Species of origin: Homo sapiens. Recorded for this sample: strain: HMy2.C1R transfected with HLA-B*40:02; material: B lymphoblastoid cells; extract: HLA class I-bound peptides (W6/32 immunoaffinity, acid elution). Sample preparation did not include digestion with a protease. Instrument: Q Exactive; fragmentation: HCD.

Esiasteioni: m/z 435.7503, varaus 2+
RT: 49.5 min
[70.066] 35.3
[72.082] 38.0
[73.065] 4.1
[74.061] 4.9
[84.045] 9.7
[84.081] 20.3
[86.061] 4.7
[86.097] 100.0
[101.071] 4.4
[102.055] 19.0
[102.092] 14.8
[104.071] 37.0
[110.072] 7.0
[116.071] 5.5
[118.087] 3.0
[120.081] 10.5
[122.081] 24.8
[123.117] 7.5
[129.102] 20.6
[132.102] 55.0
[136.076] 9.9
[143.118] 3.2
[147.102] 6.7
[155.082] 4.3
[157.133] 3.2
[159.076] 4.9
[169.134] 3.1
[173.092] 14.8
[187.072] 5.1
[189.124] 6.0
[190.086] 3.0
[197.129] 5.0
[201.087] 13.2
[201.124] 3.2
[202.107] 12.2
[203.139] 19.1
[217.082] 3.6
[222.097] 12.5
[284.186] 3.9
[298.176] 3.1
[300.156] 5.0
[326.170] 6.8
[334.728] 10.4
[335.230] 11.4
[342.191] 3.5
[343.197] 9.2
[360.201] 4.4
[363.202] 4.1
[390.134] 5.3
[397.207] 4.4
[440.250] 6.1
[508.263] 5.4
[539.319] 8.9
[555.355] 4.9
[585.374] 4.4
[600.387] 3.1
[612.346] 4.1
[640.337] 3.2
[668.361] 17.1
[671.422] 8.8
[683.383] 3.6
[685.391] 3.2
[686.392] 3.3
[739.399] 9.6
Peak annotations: 132.102 -> y1+ +L, 203.139 -> y2+ +A, 343.197 -> b3+ +KDV, 440.250 -> b4+ +P, 539.319 -> b5+ +V, 668.361 -> b6+ +E, 739.399 -> b7+ +A, 326.170 -> b3-NH3+, 169.134 -> internal VP-CO, 173.092 -> internal EA-CO, 197.129 -> internal VP, 201.087 -> internal EA, 300.156 -> internal VEA, 397.207 -> internal PVEA, 70.066 -> Imm-P, 72.082 -> Imm-V, 84.045 -> Imm-E-H2O, 84.081 -> Imm-K-NH3, 86.097 -> Imm-L/I, 102.055 -> Imm-E
Interpretation: KDVPVEAL, probability 0.90 or KPVDVEAL, probability 0.05
More than one sequence is compatible with the scan.
Modified residues: none
Chemical formula: C39H67N9O13
Calculated mass: 869.4858 Da
Share of listed intensity explained: 56%
Bonds covered: 5 of 7
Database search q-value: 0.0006
Protein: E3 ubiquitin-protein ligase UBR4 (UBR4, Q5T4S7)
Position in protein: 4035-4042
Order not shown by the fragments: K1-V3